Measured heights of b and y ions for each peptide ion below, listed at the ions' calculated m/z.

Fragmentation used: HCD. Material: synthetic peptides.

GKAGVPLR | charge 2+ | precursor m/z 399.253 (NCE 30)
175.119 471 y1
186.124 248 b2
257.161 70 b3
288.203 36 y2
385.256 254 y3
413.251 28 b5
484.324 73 y4
541.346 379 y5
612.383 999 y6

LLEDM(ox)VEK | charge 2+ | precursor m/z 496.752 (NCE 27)
147.113 37 y1
227.175 311 b2
276.155 29 y2
356.218 16 b3
375.224 18 y3
383.668 6 y6²⁺
440.210 73 y7²⁺
471.245 5 b4
522.259 40 y4
618.280 3 b5
637.286 143 y5
717.349 5 b6
766.329 999 y6
846.391 6 b7
879.413 273 y7

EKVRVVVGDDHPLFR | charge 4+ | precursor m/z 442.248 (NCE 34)
175.119 122 y1
257.161 8 b4²⁺
258.145 3 b2
266.666 291 y4²⁺
306.695 6 b5²⁺
322.187 154 y2
335.195 101 y5²⁺
356.229 7 b6²⁺
357.213 4 b3
392.709 96 y6²⁺
435.271 240 y3
450.222 34 y7²⁺
470.593 43 y12³⁺
478.733 290 y8²⁺
491.788 6 b9²⁺
503.616 120 y13³⁺
513.314 15 b4
528.267 194 y9²⁺
532.324 999 y4
546.314 31 y14³⁺
549.301 7 b10²⁺
577.801 14 y10²⁺
612.383 11 b5
617.831 6 b11²⁺
627.336 6 y11²⁺
669.383 64 y5
711.451 17 b6
784.410 19 y6
810.520 4 b7
899.437 11 y7
956.458 41 y8
982.568 5 b9
1055.527 7 y9
1097.595 24 b10

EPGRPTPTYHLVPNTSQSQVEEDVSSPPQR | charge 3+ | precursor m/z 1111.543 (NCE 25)
175.119 37 y1
440.225 29 b4
497.283 414 y4
568.778 160 b10²⁺
584.315 83 y5
625.320 440 b11²⁺
638.326 34 b6
671.347 135 y6
674.854 814 b12²⁺
770.416 97 y7
780.402 27 b14²⁺
830.926 59 b15²⁺
874.442 26 b16²⁺
885.442 58 y8
938.471 106 b17²⁺
981.987 39 b18²⁺
992.964 999 y18²⁺
999.489 62 b9
1014.485 55 y9
1042.498 150 y19²⁺
1046.016 49 b19²⁺
1095.551 151 b20²⁺
1099.040 29 y20²⁺
1136.548 37 b10
1143.528 125 y10
1160.072 68 b21²⁺
1167.570 63 y21²⁺
1224.593 64 b22²⁺
1242.596 75 y11
1249.632 48 b11
1282.107 124 b23²⁺
1331.641 96 b24²⁺
1348.701 497 b12
1370.655 49 y12
1375.157 45 b25²⁺
1418.673 176 b26²⁺
1447.202 38 y26²⁺
1457.687 84 y13
1672.777 51 y15
1984.921 213 y18

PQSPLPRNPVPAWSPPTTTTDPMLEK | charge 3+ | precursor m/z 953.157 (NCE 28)
147.113 32 y1
226.119 148 b2
276.155 22 y2
313.151 162 b3
389.239 35 y3
445.746 39 b8²⁺
494.272 126 b9²⁺
523.287 32 b5
543.806 241 b10²⁺
592.333 40 b11²⁺
617.333 369 y5
627.851 90 b12²⁺
665.832 999 y12²⁺
709.348 85 y13²⁺
720.891 61 b13²⁺
764.407 197 b14²⁺
812.933 47 b15²⁺
886.432 85 y16²⁺
890.484 46 b8
934.455 85 y8
1035.503 50 y9
1086.605 340 b10
1136.550 45 y10
1233.603 217 y11
1254.695 50 b12
1273.160 54 y23²⁺
1316.676 57 y24²⁺
1330.656 393 y12
1417.688 134 y13
1440.775 100 b13
1527.807 246 b14
1603.767 34 y14
1771.857 71 y16

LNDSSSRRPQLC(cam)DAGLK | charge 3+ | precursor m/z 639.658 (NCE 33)
147.113 343 y1
228.134 56 b2
260.197 65 y2
317.218 30 y3
388.255 260 y4
501.258 22 y9²⁺
571.289 16 b10²⁺
765.360 999 b13²⁺
787.907 34 y14²⁺
800.878 73 b14²⁺
829.389 879 b15²⁺
845.420 35 y15²⁺
885.931 351 b16²⁺
902.442 40 y16²⁺
916.460 26 b8

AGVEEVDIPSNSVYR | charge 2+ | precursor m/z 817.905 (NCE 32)
129.066 13 b2
175.119 86 y1
228.134 135 b3
338.182 38 y2
357.177 97 b4
486.219 112 b5
524.283 25 y4
585.288 34 b6
700.315 62 b7
725.358 30 y6
813.399 24 b8
822.410 999 y7
935.495 266 y8
1050.521 396 y9
1149.590 177 y10
1278.632 108 y11
1407.675 51 y12